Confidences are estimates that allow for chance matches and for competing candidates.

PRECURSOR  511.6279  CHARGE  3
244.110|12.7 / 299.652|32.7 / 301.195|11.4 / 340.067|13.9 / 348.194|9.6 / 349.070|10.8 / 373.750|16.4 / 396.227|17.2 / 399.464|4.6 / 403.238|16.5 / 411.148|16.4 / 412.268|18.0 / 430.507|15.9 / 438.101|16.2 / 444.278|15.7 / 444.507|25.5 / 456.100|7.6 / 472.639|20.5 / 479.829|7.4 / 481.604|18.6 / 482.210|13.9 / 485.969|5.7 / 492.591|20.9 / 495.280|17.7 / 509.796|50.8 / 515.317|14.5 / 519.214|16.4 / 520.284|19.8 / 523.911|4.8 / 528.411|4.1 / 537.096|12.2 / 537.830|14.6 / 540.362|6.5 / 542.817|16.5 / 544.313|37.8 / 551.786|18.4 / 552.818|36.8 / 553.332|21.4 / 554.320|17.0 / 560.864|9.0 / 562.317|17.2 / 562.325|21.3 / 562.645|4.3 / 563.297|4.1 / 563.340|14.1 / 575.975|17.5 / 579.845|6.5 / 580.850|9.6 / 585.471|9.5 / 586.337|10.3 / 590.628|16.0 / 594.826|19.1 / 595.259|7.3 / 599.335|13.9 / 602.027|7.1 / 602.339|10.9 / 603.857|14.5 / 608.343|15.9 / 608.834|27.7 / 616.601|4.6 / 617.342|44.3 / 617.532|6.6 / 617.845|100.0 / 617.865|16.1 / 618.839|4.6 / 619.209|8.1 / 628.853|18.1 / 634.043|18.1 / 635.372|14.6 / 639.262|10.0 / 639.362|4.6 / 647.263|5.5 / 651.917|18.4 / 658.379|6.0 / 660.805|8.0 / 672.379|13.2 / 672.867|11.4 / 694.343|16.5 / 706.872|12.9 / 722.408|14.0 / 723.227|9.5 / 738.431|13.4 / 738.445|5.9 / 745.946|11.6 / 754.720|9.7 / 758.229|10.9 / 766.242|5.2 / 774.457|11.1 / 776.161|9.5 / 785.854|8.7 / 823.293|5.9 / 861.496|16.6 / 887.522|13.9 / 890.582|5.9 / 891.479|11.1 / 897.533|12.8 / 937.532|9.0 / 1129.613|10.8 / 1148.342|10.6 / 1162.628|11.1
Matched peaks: 617.85 (y11²⁺) | 412.27 (b4) | 540.36 (b5) | 774.46 (b7) | 444.28 (b8²⁺) | 509.80 (b9²⁺) | 617.34 (b11²⁺) | 722.41 (b13²⁺) | 544.31 (b10-H2O²⁺) | 608.34 (b11-H2O²⁺) | 608.83 (b11-NH3²⁺) | 348.19 (AYL internal)
First choice: AARLKAYLMSQPLA (almost certain)
Calculated monoisotopic mass: 1531.8545 Da; Error: +4.8 ppm; Matched intensity: 24%; Bond coverage: 8 of 13; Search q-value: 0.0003; Source protein: Betaine--homocysteine S-methyltransferase 1 (Bhmt, O35490); Taxon: Mus musculus; Neutral mass: 1531.862 Da; Order not shown by the fragments: A1-R3, A6-Y7, S10-Q11, P12-L13

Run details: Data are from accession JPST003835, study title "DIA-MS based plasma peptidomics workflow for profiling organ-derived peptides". Taxonomy: Mus musculus. Sample conditions: material: liver; extract: endogenous peptide extract. Protease treatment was omitted before the peptides were measured. The instrument was timsTOF HT.